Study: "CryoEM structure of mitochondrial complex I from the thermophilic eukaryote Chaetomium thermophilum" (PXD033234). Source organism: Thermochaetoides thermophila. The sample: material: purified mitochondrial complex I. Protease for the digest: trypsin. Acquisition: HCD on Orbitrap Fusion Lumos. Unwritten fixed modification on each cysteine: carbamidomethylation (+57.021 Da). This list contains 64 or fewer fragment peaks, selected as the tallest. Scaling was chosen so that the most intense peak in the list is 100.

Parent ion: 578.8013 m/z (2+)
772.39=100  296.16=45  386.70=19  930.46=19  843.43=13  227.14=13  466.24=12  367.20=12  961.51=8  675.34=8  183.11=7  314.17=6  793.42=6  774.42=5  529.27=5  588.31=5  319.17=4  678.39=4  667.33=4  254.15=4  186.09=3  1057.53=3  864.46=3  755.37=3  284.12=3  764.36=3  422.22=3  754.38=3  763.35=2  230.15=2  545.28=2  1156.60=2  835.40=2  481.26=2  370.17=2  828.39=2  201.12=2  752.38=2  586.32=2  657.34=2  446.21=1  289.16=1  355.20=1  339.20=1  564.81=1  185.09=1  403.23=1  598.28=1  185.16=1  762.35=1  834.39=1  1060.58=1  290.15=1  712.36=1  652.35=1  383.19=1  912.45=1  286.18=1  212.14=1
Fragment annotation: 290.15 [y2], 403.23 [y3], 588.31 [y5], 675.34 [y6], 772.39 [y7], 386.70 [y7^2+], 843.43 [y8], 422.22 [y8^2+], 930.46 [y9], 227.14 [b2], 314.17 [b3], 755.37 [y7-NH3], 912.45 [y9-H2O], 296.16 [b3-H2O], 367.20 [b4-H2O], 286.18 [a3], 1156.60 [precursor], 183.11 [internal-LS-H2O], 185.09 [internal-PS], 186.09 [internal-GQ], 201.12 [internal-LS], 370.17 [internal-PSGQ], 598.28 [internal-PSGQID]
Proposed peptide: [Acetyl]-ALSAPSGQIDR
Certainty: secure, 99%
Modified residues: acetylation on the N-terminus
Molecular formula: C48H81N15O18
Monoisotopic mass: 1155.5884 Da
Explained intensity: 73%
Measured neutral mass: 1155.588 Da
Stretches of unproven order: A1-L2, G7-Q8, D10-R11